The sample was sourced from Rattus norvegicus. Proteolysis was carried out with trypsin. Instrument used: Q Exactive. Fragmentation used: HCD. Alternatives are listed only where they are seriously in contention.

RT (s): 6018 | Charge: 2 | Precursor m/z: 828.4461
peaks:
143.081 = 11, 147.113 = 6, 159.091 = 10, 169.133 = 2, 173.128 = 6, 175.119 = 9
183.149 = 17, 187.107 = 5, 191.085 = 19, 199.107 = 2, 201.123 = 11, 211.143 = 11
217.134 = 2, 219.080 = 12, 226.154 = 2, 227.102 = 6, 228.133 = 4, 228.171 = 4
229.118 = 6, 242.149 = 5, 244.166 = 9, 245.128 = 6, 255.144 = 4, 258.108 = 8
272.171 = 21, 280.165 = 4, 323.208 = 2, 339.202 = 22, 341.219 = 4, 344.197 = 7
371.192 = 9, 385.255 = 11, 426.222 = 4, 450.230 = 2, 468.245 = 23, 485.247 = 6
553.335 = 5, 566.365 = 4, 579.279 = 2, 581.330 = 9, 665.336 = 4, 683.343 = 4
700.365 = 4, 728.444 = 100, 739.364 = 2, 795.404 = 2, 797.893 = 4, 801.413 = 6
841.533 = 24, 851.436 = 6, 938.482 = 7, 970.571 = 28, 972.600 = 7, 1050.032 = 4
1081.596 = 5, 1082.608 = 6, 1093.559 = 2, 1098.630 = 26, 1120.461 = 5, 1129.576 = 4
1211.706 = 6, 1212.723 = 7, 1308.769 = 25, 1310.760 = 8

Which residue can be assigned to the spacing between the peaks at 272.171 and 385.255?
Observed difference: 113.084. Matching residue: leucine or isoleucine (L/I). Residue mass: 113.084.

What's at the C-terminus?
R, that is, arginine.

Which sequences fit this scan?
SMEPLQEIPFVIPR, 99%

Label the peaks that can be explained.
175.119 y1 | 183.149 internal PL-28 | 191.085 a2 | 199.107 internal EP-28 | 211.143 internal PL | 217.134 internal PF-28 | 219.080 b2 | 227.102 internal EP | 242.149 internal LQ | 245.128 internal PF | 255.144 y2-17 | 258.108 internal QE | 272.171 y2 | 339.202 internal PLQ | 344.197 internal PFV | 371.192 internal LQE | 385.255 y3 | 468.245 internal EPLQ | 581.330 internal PLQEI | 728.444 y6 | 841.533 y7 | 970.571 y8 | 1081.596 y9-17 | 1082.608 y9-17 isotope | 1098.630 y9 | 1211.706 y10 | 1308.769 y11

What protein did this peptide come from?
Vacuolar protein sorting 13 homolog B (Vps13b, A0A8I5Y7Q0), residues 1138 to 1151 (not unique: other genes encoding it, 1).

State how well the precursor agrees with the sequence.
The error is +1.4 ppm, given a calculated m/z of 828.4449.

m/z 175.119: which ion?
That's y1 at m/z 175.119, in other words the last residue (R), charge 1+.